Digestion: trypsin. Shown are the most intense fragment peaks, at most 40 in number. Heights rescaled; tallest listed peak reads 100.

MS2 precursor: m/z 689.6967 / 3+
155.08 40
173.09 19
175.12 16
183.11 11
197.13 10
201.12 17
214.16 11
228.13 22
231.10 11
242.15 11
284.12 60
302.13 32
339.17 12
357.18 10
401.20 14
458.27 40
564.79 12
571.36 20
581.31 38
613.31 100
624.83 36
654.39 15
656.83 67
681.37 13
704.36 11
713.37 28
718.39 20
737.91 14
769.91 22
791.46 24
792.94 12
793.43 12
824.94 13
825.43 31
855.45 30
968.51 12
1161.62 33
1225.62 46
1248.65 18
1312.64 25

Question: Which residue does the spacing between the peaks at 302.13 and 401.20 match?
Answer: Between the peaks lies a gap of 99.07, matching valine (V), for which the residue mass is 99.07.

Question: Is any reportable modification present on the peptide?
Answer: The answer is yes: carbamidomethylation on C10 and oxidation on M13.

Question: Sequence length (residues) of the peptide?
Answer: 18 residues.

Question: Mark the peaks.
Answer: 175.12 is y1 +R | 458.27 is y4 +PSV | 571.36 is y5 +L | 718.39 is y6 +M[Oxidation] | 855.45 is y7 +H | 564.79 is y9^2 +C[Carbamidomethyl]L | 1225.62 is y10 +P | 613.31 is y10^2 | 1312.64 is y11 +S | 656.83 is y11^2 | 713.37 is y12^2 +L | 769.91 is y13^2 +L | 173.09 is b2 +AT | 302.13 is b3 +E | 401.20 is b4 +V | 654.39 is y6-64 | 791.46 is y7-64 | 1161.62 is y10-64 | 581.31 is y10-64^2 | 1248.65 is y11-64 | 624.83 is y11-64^2 | 681.37 is y12-64^2 | 704.36 is y12-18^2 | 737.91 is y13-64^2 | 824.94 is y14-18^2 | 155.08 is b2-18 | 284.12 is b3-18 | 825.43 is b8-17 | 183.11 is int. LS-18 | 201.12 is int. LS | 214.16 is int. QL-28 | 228.13 is int. VQ | 231.10 is int. TE | 242.15 is int. QL | 339.17 is int. EVQ-18 | 357.18 is int. EVQ

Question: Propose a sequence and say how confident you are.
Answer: ATEVQLLSPC[Carbamidomethyl]LHM[Oxidation]LPSVR, probability 0.99

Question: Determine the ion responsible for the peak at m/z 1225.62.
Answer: At m/z 1225.62 the ion is y10, which denotes the last 10 residues (PCLHMLPSVR), charge 1+.

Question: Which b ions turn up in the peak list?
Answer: b2, b3 and b4.

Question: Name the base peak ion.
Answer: The annotation at m/z 613.31 is y10^2, which stands for the last 10 residues (PCLHMLPSVR), charge 2+.